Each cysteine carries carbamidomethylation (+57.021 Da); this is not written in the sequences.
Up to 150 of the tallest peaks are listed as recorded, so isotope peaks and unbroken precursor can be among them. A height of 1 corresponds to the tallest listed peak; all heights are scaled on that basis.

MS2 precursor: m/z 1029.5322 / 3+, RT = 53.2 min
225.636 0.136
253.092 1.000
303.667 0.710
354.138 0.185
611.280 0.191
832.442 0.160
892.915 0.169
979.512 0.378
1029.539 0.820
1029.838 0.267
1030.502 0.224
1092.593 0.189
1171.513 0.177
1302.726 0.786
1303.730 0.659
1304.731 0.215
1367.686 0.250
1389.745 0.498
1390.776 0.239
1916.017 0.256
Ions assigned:
* 253.092 = b2
* 1302.726 = y11
* 1303.730 = y11 isotope
* 1389.745 = y12
* 979.512 = y8
* 1916.017 = y17
* 1304.731 = y11 2nd isotope
* 611.280 = b6
* 1092.593 = y9
* 354.138 = b3
* 1171.513 = b11
* 892.915 = b17^2+
* 832.442 = y7
What it could be:
1. DHTGTVSEESKPSTQLSPLLFDLTSLQR (fairly high)
Modifications: none
Calculated mass: 3085.5568 Da
Precursor error: +5.8 ppm
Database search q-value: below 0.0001
Measured neutral mass: 3085.575 Da

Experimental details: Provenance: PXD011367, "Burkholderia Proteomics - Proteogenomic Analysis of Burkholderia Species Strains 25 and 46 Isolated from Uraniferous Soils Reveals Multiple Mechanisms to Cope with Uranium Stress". The sample was obtained from Burkholderia sp. H5.7(2011). Sample conditions: strain: SRS-46; genome: SAMN08567954; material: cells; treatment: uranyl nitrate; dose: 1000 µM uranium; time: 1 day; medium: 4 M medium with 0.04% yeast extract. Enzymatic digestion was performed using trypsin. Analysis was carried out on Q Exactive.